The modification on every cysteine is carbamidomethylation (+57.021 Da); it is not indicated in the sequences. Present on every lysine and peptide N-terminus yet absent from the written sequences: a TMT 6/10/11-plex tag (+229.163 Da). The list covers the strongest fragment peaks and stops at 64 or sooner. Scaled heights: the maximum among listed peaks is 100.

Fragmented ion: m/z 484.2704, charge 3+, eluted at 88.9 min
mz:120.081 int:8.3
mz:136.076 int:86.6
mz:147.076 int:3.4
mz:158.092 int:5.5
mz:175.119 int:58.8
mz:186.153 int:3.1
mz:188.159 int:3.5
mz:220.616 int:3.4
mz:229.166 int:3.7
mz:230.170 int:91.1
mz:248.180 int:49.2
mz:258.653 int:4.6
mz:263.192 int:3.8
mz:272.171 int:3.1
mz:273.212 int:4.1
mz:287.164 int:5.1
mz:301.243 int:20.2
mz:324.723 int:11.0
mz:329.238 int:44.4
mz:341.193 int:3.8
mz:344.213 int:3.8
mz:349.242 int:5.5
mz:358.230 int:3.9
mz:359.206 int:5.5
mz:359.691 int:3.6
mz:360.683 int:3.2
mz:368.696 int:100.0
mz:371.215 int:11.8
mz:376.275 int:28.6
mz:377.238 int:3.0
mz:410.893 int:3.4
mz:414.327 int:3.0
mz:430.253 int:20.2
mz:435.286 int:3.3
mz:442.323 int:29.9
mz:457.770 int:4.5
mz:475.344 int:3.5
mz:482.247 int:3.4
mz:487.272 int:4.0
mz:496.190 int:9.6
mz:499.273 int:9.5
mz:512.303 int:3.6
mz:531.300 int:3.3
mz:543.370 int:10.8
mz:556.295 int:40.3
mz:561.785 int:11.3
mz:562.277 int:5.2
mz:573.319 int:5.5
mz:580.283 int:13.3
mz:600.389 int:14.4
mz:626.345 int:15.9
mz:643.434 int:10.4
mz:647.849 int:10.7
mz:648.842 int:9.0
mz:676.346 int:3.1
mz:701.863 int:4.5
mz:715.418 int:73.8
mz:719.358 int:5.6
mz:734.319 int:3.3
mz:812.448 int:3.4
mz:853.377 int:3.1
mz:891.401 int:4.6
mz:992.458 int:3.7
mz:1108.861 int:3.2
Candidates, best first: {"VLTGDYGQGRR": "99%"}
Modified residues: only the fixed ones
Monoisotopic mass: 1449.7891 Da
Error: +0.2 ppm
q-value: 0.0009
Measured neutral mass: 1449.789 Da
Order not shown by the fragments: Q8-R10
Identified fragments:
m/z 136.076: immonium Y
m/z 158.092: y1-NH3+
m/z 175.119: y1+
m/z 230.170: intact tag
m/z 258.653: y4++
m/z 287.164: y5++
m/z 301.243: a1+
m/z 329.238: b1+
m/z 368.696: y6++
m/z 371.215: y3-NH3+
m/z 414.327: a2+
m/z 442.323: b2+
m/z 499.273: y4-NH3+
m/z 543.370: b3+
m/z 556.295: y5-NH3+
m/z 561.785: y10++
m/z 573.319: y5+
m/z 600.389: b4+
m/z 715.418: b5+
m/z 719.358: y6-NH3+
m/z 891.401: y8-NH3+
m/z 992.458: y9-NH3+

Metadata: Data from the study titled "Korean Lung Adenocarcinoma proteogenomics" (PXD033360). The sample material stems from Homo sapiens. Experimental condition: material: lung tissue; clinical group: never-smoker lung adenocarcinoma without EGFR or ALK alteration; extract: tryptic peptides, high-pH reversed-phase fraction, global proteome; fraction: 5. The protease used was trypsin. Spectra were acquired by HCD fragmentation; the instrument was Q Exactive.